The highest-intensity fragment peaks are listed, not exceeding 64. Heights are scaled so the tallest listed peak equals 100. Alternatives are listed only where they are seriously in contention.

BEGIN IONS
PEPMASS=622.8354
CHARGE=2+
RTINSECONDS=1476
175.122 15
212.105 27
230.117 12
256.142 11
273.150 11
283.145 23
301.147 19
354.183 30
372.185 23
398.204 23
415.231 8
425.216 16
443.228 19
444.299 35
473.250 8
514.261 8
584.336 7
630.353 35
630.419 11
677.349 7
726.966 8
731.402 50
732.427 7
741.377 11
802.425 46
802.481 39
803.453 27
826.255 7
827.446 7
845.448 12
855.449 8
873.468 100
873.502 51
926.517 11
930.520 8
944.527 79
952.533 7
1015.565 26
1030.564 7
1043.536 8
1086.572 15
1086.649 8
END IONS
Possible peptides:
1. ASAAAAATGEGLVR	99%
Molecular formula: C51H89N17O19 | Error: +3.4 ppm | Share of listed intensity explained: 69% | Cleavages seen: 9 of 13 | Order not shown by the fragments: A1-S2, G9-E10, G11-V13
What each peak is: 175.122 y1+, 212.105 b3-H2O+, 230.117 b3+, 273.150 a4+, 283.145 b4-H2O+, 301.147 b4+, 354.183 b5-H2O+, 372.185 b5+, 415.231 a6+, 425.216 b6-H2O+, 443.228 b6+, 444.299 y4+, 514.261 b7+, 630.353 y6+, 731.402 y7+, 802.425 y8+, 855.449 y9-H2O+, 873.468 y9+, 926.517 y10-H2O+, 944.527 y10+, 1015.565 y11+, 1086.572 y12+

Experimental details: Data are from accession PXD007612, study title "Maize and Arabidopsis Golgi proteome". Species in the dataset: Arabidopsis thaliana and Zea mays. Enzyme used for proteolysis: trypsin. Mass spectrometer: TripleTOF 5600.